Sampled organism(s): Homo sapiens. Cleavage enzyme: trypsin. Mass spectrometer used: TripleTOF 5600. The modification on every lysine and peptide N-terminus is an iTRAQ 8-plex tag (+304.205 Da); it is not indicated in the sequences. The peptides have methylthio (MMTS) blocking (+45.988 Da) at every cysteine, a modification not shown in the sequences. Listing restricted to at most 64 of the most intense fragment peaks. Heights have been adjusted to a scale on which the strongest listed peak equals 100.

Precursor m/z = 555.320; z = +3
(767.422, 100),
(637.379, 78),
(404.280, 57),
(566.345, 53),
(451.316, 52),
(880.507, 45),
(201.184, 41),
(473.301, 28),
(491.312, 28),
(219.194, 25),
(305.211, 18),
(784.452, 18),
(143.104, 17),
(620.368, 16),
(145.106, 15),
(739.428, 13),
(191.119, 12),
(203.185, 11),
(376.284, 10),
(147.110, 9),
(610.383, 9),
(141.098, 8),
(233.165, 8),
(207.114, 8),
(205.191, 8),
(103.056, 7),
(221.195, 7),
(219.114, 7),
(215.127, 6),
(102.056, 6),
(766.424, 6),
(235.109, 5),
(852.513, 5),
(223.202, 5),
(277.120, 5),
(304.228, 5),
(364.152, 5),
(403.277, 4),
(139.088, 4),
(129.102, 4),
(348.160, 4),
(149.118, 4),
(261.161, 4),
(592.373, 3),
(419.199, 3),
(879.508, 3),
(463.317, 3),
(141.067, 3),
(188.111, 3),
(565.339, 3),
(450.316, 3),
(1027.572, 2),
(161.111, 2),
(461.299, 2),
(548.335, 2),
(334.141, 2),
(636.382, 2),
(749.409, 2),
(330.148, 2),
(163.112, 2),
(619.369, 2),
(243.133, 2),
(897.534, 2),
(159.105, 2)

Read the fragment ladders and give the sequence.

Precursor m/z 555.320, charge 3+, neutral mass 1662.938 Da.

y ladder as read from the C-terminus, with water plus a proton (19.018) as the base:
y1 451.316: +432.298 = K(+304.21)
y2 566.345: +115.029 = D
y3 637.379: +71.034 = A
y4 784.452: +147.073 = F
y5 897.534: +113.082 = L/I
MH+ - last y ion: 766.41 = an unresolved gap

b ladder from the N-terminus, baseline proton = 1.007:
b1 404.280: +403.273 = V with the terminal +304.21
b2 491.312: +87.032 = S
b4 767.422: +276.110 = perhaps E + F (order unknown)
b5 880.507: +113.085 = L/I
b6 1027.572: +147.065 = F
MH+ less water exceeds the last b ion by 618.36, corresponding to perhaps K(+304.21) + W (order unknown)

Putting the steps together: VS[gap 276.110]LFADK. This is not a full sequence. L is written for L/I.

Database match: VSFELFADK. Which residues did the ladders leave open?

276.110 = FE (calculated 276.111)
Whole peptide: calculated 1662.944 Da, measured 1662.938.

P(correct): 99%
What each peak is: E immonium 102.056; internal FA-28 191.119; internal SF-28 207.114; internal FA 219.114; internal LF-28 233.165; internal SF 235.109; internal EL 243.133; internal LF 261.161; internal FE 277.120; intact tag 305.211; internal FAD 334.141; internal SFE 364.152; a1 376.284; b1 404.280; y1 451.316; a2 463.317; b2-18 473.301; b2 491.312; y2-18 548.335; y2 566.345; a3 610.383; y3-18 619.369; b3-18 620.368; y3 637.379; a4 739.428; b4-18 749.409; b4 767.422; y4 784.452; a5 852.513; b5 880.507; y5 897.534; b6 1027.572